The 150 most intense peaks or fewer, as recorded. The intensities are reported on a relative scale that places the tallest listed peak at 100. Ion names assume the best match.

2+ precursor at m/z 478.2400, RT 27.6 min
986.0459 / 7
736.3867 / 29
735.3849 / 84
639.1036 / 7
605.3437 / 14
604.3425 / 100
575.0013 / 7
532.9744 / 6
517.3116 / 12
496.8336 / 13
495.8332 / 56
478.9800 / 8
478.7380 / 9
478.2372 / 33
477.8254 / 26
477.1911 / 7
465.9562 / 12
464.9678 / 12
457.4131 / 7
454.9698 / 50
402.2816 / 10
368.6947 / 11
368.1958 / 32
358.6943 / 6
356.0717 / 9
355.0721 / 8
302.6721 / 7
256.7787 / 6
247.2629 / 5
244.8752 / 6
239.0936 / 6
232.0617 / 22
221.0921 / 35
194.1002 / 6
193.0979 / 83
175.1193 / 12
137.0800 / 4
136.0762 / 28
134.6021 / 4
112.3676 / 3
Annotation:
| m/z | ion |
|---|---|
| 175.1193 | y1 |
| 402.2816 | y3 |
| 517.3116 | y4 |
| 604.3425 | y5 |
| 302.6721 | y5 2+ |
| 735.3849 | y6 |
| 368.1958 | y6 2+ |
| 221.0921 | b2 |
| 193.0979 | a2 |
| 478.2372 | precursor 2+ |
| 136.0762 | immonium Y |
| 137.0800 | immonium Y isotope |
| 194.1002 | a2 isotope |
| 368.6947 | y6 2+ isotope |
| 478.7380 | precursor 2+ isotope |
| 605.3437 | y5 isotope |
| 736.3867 | y6 isotope |
First choice: GYMSDVKR
ID confidence: almost certain, 99%
Alternative assignments: nothing close
Calculated monoisotopic mass: 954.4593 Da; Mass error: +6.4 ppm; Matched intensity: 64%; Bonds covered: 5 of 7; Protein match: Serine hydroxymethyltransferase, mitochondrial (SHMT2, P34897); Location: 175-182; Species: Homo sapiens; Order not fixed by the main ion series: G1-Y2, V6-K7

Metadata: In terms of species, the sample is from Homo sapiens. Fragmented by HCD.